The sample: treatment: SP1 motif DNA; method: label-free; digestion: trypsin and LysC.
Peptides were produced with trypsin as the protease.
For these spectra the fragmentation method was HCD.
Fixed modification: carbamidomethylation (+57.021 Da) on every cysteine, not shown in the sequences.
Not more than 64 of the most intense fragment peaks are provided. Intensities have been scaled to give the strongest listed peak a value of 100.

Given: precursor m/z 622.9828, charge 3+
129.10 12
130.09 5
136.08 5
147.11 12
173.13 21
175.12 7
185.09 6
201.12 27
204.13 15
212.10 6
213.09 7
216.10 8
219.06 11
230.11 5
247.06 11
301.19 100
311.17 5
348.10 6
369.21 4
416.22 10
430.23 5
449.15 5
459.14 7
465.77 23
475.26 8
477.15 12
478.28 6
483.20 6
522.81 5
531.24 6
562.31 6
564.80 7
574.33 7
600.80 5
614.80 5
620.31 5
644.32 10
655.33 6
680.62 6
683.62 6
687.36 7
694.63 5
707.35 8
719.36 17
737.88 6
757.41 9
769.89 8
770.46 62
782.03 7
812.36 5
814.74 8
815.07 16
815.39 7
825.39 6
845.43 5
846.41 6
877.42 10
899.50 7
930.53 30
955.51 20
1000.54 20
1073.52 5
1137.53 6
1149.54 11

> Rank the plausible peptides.
LSQTPTHM(+15.99)PTILDDPGK (secure)

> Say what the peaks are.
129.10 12 y1-H2O
130.09 5 y1-NH3
136.08 5 n/a
147.11 12 y1
173.13 21 a2
175.12 7 n/a
185.09 6 int. DP-CO
201.12 27 b2
204.13 15 y2
212.10 6 int. QT-H2O
213.09 7 int. DP
216.10 8 int. SQ
219.06 11 n/a
230.11 5 int. QT
247.06 11 n/a
301.19 100 y3
311.17 5 b3-H2O
348.10 6 n/a
369.21 4 n/a
416.22 10 y4
430.23 5 b4
449.15 5 n/a
459.14 7 n/a
465.77 23 n/a
475.26 8 n/a
477.15 12 n/a
478.28 6 n/a
483.20 6 int. PTHM(+15.99)
522.81 5 n/a
531.24 6 y5
562.31 6 n/a
564.80 7 n/a
574.33 7 n/a
600.80 5 n/a
614.80 5 n/a
620.31 5 y11++
644.32 10 y6
655.33 6 int. PTILDD
680.62 6 n/a
683.62 6 n/a
687.36 7 y13-CH4SO++
694.63 5 n/a
707.35 8 n/a
719.36 17 y13++
737.88 6 y14-CH4SO++
757.41 9 y7
769.89 8 y14++
770.46 62 n/a
782.03 7 n/a
812.36 5 n/a
814.74 8 n/a
815.07 16 n/a
815.39 7 n/a
825.39 6 y15-NH3++
845.43 5 y16-CH4SO++
846.41 6 n/a
877.42 10 y16++
899.50 7 n/a
930.53 30 n/a
955.51 20 y9
1000.54 20 n/a
1073.52 5 n/a
1137.53 6 n/a
1149.54 11 n/a

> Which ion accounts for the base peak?
m/z 301.19 is identified as y3, representing the last 3 residues (PGK), charge 1+.

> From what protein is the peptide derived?
Ubiquitin carboxyl-terminal hydrolase 36 (USP36, Q9P275), residues 518 to 534.

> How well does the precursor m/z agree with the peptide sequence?
The deviation from the calculated m/z of 622.9804 is +3.9 ppm.

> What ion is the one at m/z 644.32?
m/z: 644.32 | Ion: y6 | Description: the last 6 residues (LDDPGK), charge 1+